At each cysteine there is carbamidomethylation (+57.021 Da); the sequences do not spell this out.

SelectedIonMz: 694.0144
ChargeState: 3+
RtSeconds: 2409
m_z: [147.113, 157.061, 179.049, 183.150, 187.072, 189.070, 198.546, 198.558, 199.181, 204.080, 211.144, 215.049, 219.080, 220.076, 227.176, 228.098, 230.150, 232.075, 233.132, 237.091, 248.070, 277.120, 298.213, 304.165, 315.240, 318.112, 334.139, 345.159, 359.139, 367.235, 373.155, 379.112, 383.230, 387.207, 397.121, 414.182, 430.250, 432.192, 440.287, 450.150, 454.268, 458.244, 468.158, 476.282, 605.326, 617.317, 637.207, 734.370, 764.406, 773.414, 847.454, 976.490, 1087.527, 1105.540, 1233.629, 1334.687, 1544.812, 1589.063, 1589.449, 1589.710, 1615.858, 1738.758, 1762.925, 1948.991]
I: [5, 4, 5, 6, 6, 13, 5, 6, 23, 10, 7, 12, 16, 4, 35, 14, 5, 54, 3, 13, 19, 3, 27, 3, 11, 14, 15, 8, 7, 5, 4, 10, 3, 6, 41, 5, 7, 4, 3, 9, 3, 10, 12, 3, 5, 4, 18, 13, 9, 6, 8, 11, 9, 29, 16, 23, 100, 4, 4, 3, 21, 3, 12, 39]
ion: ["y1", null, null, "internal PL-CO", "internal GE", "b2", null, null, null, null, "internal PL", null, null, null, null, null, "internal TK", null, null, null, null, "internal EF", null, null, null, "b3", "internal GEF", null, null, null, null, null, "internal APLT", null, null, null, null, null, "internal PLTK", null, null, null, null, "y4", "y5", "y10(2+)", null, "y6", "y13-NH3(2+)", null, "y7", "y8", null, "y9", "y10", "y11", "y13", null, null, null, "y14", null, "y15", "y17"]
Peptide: MGEFAPLTKEEIEENSKK - secure, 99%
Mods: none
Molecular formula: C90H146N22O32S
Precursor error: +0.9 ppm
Source protein: DUF979 domain-containing protein (TPHV1_130080, A0A0B7GU47)
Stretches of unproven order: P6-L7, N15-K17

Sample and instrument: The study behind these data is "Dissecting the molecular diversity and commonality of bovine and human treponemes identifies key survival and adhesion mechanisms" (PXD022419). Sample conditions: organism: Treponema phagedenis; material: cell pellet. Protein cleavage by trypsin. Instrument: Q Exactive.